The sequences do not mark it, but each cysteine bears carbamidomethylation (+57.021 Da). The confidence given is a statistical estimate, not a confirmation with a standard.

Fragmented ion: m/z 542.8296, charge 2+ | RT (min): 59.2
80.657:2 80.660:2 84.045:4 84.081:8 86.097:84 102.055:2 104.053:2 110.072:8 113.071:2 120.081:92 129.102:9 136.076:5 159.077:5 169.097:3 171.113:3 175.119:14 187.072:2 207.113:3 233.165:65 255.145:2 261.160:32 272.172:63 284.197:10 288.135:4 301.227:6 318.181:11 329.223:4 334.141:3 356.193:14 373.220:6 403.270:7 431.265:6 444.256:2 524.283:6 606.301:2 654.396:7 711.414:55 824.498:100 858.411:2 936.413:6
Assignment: FILGLPAPTR
Match confidence: firm, 98%
Other possibilities: none
Elemental formula: C52H85N13O12
Calculated monoisotopic mass: 1083.6441 Da
Precursor error: +0.5 ppm
Matched intensity: 76%
Bond coverage: 6 of 9
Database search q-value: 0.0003
Organism: Schistosoma mansoni
Measured neutral mass: 1083.645 Da
Identified fragments: 824.498 -> y8, 120.081 -> imm. F, 86.097 -> imm. L/I, 233.165 -> a2, 711.414 -> y7, 261.160 -> b2, 175.119 -> y1, 356.193 -> y3-NH3, 284.197 -> ILG internal, 654.396 -> y6, 403.270 -> a4, 373.220 -> y3, 431.265 -> b4, 524.283 -> y5-NH3, 171.113 -> LG internal, 169.097 -> PA internal, 444.256 -> y4

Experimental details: The material is from Schistosoma mansoni. The study maps the proteins of the esophagus and gut of adult Schistosoma mansoni to find vaccine candidates targeted by protective immunity. Dissected esophageal fragments and male heads were compared by shotgun proteomics with the posterior third of the male body, used as a reference proteome for relative quantification. The peptides result from digestion with trypsin.